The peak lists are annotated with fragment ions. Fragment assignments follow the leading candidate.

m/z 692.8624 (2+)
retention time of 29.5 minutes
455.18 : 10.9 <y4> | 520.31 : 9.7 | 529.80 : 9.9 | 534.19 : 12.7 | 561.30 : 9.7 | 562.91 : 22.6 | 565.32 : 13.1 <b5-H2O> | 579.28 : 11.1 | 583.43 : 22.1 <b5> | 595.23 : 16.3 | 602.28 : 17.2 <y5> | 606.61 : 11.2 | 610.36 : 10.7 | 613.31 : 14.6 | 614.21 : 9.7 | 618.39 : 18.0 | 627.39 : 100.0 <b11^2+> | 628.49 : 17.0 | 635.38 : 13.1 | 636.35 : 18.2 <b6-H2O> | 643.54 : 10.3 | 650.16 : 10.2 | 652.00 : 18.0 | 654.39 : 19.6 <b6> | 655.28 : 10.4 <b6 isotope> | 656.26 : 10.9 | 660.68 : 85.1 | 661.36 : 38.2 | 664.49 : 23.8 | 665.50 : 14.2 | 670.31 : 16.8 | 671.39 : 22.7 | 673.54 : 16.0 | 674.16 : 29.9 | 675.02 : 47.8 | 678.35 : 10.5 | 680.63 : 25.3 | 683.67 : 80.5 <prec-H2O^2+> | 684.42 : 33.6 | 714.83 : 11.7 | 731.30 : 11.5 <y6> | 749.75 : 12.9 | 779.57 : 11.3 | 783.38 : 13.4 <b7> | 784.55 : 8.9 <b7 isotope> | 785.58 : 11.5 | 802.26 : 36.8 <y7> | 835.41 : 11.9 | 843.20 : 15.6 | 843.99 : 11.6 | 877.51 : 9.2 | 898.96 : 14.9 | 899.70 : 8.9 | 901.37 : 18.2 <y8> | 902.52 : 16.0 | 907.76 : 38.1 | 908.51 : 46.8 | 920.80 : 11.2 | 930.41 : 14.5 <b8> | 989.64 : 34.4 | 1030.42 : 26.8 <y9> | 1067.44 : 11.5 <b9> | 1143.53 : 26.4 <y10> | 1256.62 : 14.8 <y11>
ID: KLIEVAEM[+15.9949]HGEL (confident, 99%)
Molecular formula: C60H101N15O20S
Theoretical neutral mass: 1383.7068 Da
Precursor error: +2.5 ppm
Intensity explained: 35%
Backbone bonds with an ion: 10 of 11
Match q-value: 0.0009
Observed mass: 1383.710 Da
Residues whose order the peaks leave open: G10-E11

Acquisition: Sample details: run type: standard; material: synthetic tryptic peptide pool. Data were collected with CID fragmentation on Orbitrap Fusion ETD. Fragment m/z values are accurate only to about 0.5. No biological sample was used; the peptides were synthesised.